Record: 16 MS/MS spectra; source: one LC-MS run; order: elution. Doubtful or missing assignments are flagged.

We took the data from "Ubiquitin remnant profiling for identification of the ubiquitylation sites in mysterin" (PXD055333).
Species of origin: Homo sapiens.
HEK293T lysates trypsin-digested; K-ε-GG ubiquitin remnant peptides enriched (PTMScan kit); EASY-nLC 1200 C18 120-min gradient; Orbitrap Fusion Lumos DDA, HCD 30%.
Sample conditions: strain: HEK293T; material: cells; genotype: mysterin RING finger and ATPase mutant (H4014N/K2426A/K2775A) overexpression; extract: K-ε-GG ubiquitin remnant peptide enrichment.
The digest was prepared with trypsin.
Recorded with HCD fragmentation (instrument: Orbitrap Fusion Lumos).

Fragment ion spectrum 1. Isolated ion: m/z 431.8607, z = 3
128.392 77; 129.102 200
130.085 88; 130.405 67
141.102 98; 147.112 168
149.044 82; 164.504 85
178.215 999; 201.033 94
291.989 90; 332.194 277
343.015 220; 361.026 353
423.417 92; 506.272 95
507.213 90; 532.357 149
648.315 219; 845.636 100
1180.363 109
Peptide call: C[+57.0215]GEGK[+114.0429]GC[+57.0215]VGGAK 90%
Modifications: carbamidomethylation on C1, a diglycine remnant of ubiquitin on K5 and carbamidomethylation on C7 | Organism: Homo sapiens | Order not fixed by the main ion series: C1-K5, G6-V8, G9-A11
Assignments: 129.102: y1-H2O, 130.085: y1-NH3, 147.112: y1, 332.194: y4, 648.315: y7

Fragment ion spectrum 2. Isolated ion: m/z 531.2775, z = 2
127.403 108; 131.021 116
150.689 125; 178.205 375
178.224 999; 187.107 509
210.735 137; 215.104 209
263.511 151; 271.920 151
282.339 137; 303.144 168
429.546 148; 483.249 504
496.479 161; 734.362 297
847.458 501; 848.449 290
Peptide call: DVLSEK[+114.0429]EK 70% / DVLSEKEK[+114.0429] 15%
Organism: Homo sapiens
Assignments, assuming the first: 187.107: a2, 215.104: b2, 734.362: y5, 847.458: y6

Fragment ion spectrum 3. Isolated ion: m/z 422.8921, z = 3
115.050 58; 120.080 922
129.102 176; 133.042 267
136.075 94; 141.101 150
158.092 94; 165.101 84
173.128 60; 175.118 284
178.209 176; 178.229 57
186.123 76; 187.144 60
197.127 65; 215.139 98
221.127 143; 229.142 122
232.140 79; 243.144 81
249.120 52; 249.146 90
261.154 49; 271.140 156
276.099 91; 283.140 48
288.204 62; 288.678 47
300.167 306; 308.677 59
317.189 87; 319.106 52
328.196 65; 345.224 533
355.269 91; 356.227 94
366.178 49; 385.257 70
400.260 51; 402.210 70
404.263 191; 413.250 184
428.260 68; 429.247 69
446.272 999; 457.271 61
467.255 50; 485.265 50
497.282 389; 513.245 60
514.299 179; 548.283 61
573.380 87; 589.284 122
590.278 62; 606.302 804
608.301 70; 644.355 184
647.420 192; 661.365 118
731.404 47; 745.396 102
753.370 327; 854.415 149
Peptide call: GK[+114.0429]ITFC[+57.0215]TGIR 99%
Modifications: a diglycine remnant of ubiquitin on K2 and carbamidomethylation on C6 | Organism: Homo sapiens | Order not fixed by the main ion series: G1-K2
Assignments: 120.080: imm. F, 133.042: imm. C(cam), 158.092: y1-NH3, 175.118: y1, 187.144: int. IT-CO, 197.127: int. IT-H2O, 215.139: int. IT, 221.127: int. TF-CO, 249.120: int. TF, 283.140: b2-NH3, 288.204: y2, 300.167: b2, 319.106: int. C[+57.0215]TG, 328.196: y3-NH3, 345.224: y3, 356.227: int. K[+114.0429]I, 385.257: a3, 413.250: b3, 428.260: y4-H2O, 429.247: y4-NH3, 446.272: y4, 514.299: b4, 606.302: y5, 661.365: b5, 753.370: y6, 854.415: y7

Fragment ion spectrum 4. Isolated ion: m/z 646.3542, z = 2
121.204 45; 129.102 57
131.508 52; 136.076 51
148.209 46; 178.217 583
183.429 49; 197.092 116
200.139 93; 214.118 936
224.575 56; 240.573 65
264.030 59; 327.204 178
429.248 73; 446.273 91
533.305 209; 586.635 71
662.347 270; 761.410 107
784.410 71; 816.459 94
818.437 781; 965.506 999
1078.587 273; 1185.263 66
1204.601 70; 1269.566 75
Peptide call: VNIFGVESGK[+114.0429]K 98%
Modifications: a diglycine remnant of ubiquitin on K10 | Organism: Homo sapiens | Order not fixed by the main ion series: V1-N2, G9-K11
Assignments: 129.102: y1-H2O, 197.092: b2-NH3, 214.118: b2, 327.204: b3, 429.248: y3-NH3, 446.273: y3, 533.305: y4, 662.347: y5, 761.410: y6, 818.437: y7, 965.506: y8, 1078.587: y9

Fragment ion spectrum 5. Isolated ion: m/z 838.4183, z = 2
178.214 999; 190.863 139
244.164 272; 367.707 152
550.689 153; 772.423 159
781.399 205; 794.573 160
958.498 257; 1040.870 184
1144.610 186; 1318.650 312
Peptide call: K[+114.0429]DSSSVVEWTQAPK 90%
Modifications: a diglycine remnant of ubiquitin on K1 | Organism: Homo sapiens | Order not fixed by the main ion series: K1-D2, S5-V6, V7-A12, P13-K14
Assignments: 244.164: y2, 958.498: y8, 1144.610: y10, 1318.650: y12

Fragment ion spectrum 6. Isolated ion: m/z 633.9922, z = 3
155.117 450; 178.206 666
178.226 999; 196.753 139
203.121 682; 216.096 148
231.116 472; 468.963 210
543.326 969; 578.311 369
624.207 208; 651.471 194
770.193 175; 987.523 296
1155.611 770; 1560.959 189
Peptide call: VMLGETNPADSK[+114.0429]PGTIR 90%
Modifications: a diglycine remnant of ubiquitin on K12 | Order not fixed by the main ion series: V1-M2, L3-N7, P8-A9, D10-K12, P13-R17
Assignments: 203.121: a2, 231.116: b2, 543.326: y5, 578.311: y10++, 987.523: y8, 1155.611: y10

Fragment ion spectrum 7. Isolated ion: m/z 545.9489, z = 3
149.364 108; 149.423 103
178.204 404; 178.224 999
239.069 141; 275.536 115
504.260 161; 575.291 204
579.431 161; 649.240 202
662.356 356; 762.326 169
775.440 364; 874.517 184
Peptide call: C[+57.0215]C[+57.0215]SGAIIVLTK[+114.0429]SGR 90%
Modifications: carbamidomethylation on C1, carbamidomethylation on C2 and a diglycine remnant of ubiquitin on K11 | Organism: Homo sapiens | Order not fixed by the main ion series: C1-I6, T10-R14
Assignments: 649.240: b6, 662.356: y5, 762.326: b7, 775.440: y6

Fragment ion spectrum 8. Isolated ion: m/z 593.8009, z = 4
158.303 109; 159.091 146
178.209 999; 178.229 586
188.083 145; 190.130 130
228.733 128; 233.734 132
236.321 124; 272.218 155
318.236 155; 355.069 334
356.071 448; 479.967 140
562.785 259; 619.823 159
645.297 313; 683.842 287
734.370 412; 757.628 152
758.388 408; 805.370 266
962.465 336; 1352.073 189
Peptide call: K[+114.0429]C[+57.0215]LELFTELAEDKENYKK 90%
Modifications: a diglycine remnant of ubiquitin on K1 and carbamidomethylation on C2 | Organism: Homo sapiens | Order not fixed by the main ion series: K1-E4, E8-L9, A10-K18
Assignments: 562.785: y9++, 645.297: b4, 683.842: y11++, 734.370: y12++, 758.388: b5

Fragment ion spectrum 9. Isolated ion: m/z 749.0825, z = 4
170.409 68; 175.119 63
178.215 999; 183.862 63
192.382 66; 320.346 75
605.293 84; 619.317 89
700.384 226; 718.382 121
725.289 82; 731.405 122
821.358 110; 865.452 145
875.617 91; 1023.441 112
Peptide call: KLVFDDFC[+57.0215]DSSNVSNK[+114.0429]DSSEDDISR 90%
Modifications: carbamidomethylation on C8 and a diglycine remnant of ubiquitin on K16 | Organism: Homo sapiens | Order not fixed by the main ion series: K1-D6, C8-K16, D17-S18, S19-E20, D21-S24
Assignments: 175.119: y1, 605.293: y5, 700.384: b6-H2O, 718.382: b6, 821.358: y7, 865.452: b7, 1023.441: y9

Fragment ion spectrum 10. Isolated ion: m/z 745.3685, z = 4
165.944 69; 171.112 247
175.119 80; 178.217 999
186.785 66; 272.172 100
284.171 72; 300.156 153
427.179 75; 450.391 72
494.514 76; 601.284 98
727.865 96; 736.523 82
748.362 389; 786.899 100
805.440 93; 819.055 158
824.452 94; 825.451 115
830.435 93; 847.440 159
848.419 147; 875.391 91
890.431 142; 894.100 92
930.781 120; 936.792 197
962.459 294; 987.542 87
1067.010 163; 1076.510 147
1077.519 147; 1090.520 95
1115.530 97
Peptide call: AVEILKDAFK[+114.0429]SNDSQQQDVSEFTHK 55% / AVEILK[+114.0429]DAFKSNDSQQQDVSEFTHK 35%
Organism: Homo sapiens
Assignments, assuming the first: 171.112: b2, 284.171: y2, 300.156: b3, 601.284: y10-NH3++, 748.362: y6, 847.440: y7, 875.391: y15++, 936.792: y23+++, 962.459: y8, 987.542: b9, 1090.520: y9

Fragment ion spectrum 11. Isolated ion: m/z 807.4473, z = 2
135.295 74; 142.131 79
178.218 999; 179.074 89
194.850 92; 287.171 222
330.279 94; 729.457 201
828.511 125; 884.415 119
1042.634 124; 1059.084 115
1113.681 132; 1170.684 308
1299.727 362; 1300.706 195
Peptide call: ASGVEGADVVK[+114.0429]LLNK 65% / ASGVEGADVVKLLNK[+114.0429] 25%
Organism: Homo sapiens
Assignments, assuming the first: 729.457: y5, 1042.634: y8, 1113.681: y9, 1170.684: y10, 1299.727: y11

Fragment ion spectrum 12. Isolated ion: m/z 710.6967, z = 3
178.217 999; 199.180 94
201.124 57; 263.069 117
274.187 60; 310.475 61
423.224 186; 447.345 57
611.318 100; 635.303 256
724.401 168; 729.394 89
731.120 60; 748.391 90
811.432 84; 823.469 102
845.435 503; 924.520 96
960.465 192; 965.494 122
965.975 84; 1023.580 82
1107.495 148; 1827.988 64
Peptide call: ISPK[+114.0429]GVDIVM[+15.9949]DPLGGSDTAK 90%
Modifications: a diglycine remnant of ubiquitin on K4 and oxidation on M10 | Organism: Homo sapiens | Order not fixed by the main ion series: I1-S2, P3-D7, G14-K20
Assignments: 201.124: b2, 263.069: int. M[+15.9949]D, 423.224: y9++, 611.318: int. PK[+114.0429]GVD, 635.303: y7, 724.401: int. PK[+114.0429]GVDI, 748.391: y8, 811.432: b7, 845.435: y9, 924.520: b8, 960.465: y10, 965.494: y18++, 1023.580: b9, 1107.495: y11

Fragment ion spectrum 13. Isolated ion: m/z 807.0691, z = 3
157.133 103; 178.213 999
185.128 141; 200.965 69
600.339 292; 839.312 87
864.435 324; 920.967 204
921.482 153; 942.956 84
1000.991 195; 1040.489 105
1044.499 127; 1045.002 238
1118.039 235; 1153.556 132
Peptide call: LAFSC[+57.0215]IWEMNHNAEILK[+114.0429]TK 55% / LAFSC[+57.0215]IWEMNHNAEILKTK[+114.0429] 35%
Organism: Homo sapiens
Assignments, assuming the first: 157.133: a2, 185.128: b2, 864.435: y13++, 920.967: y14++, 1000.991: y15++, 1044.499: y16++, 1045.002: y16++ 13C, 1118.039: y17++, 1153.556: y18++

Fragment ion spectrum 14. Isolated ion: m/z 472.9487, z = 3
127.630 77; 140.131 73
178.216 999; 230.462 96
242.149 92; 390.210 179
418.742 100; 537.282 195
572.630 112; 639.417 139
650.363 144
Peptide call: K[+114.0429]GILLQLFGGTR 90%
Modifications: a diglycine remnant of ubiquitin on K1 | Organism: Homo sapiens | Order not fixed by the main ion series: K1-L5, G9-R12
Assignments: 390.210: y4, 537.282: y5, 639.417: b5, 650.363: y6

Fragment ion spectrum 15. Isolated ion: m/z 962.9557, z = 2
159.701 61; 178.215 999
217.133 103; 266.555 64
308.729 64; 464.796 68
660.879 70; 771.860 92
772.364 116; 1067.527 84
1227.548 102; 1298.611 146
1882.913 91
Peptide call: [-17.0265]-QGLTPFAC[+57.0215]AMTFK[+114.0429]NNK 85% / something else 15%
Modifications: cyclisation to pyroglutamate on the N-terminus, carbamidomethylation on C8 and a diglycine remnant of ubiquitin on K13 | Organism: Homo sapiens | Order not fixed by the main ion series: Q1-T4, P5-F6, A9-K16
Assignments: 771.860: y12++, 772.364: y12++ 13C, 1067.527: y8, 1227.548: y9, 1298.611: y10

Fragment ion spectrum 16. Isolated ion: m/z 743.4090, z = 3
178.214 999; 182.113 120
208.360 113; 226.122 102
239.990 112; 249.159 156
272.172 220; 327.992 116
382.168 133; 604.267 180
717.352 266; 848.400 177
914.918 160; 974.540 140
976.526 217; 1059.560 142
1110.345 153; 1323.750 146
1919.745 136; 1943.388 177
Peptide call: YIPQVK[+114.0429]TPLLLMLGQEDR 60% / something else 40%
Assignments: 249.159: a2, 604.267: y5, 717.352: y6, 848.400: y7, 976.526: y16++